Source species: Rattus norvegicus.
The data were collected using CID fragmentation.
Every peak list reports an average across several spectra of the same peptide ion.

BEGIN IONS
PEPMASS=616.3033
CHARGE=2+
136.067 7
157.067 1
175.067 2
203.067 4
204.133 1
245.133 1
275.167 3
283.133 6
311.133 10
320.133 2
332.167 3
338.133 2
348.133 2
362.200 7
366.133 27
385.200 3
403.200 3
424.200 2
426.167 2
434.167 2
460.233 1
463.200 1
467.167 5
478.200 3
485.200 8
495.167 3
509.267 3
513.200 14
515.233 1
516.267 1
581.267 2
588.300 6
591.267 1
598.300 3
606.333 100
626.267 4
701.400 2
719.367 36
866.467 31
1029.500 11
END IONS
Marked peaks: 175.067 = a2; 203.067 = b2; 204.133 = y2; 275.167 = y3; 311.133 = internal-YF; 338.133 = a3; 362.200 = y4; 366.133 = b3; 403.200 = internal-PFSA; 426.167 = internal-DYF; 485.200 = a4; 495.167 = b4-H2O; 509.267 = y5; 513.200 = b4; 588.300 = y6-H2O; 606.333 = y6; 626.267 = b5; 701.400 = y7-H2O; 866.467 = y8; 1029.500 = y9
Plausible peptides:
#1 SDYFIPFSAGK | 0.50
#2 SDYFLPFSAGK | 0.50
I/L variants: identical fragment masses.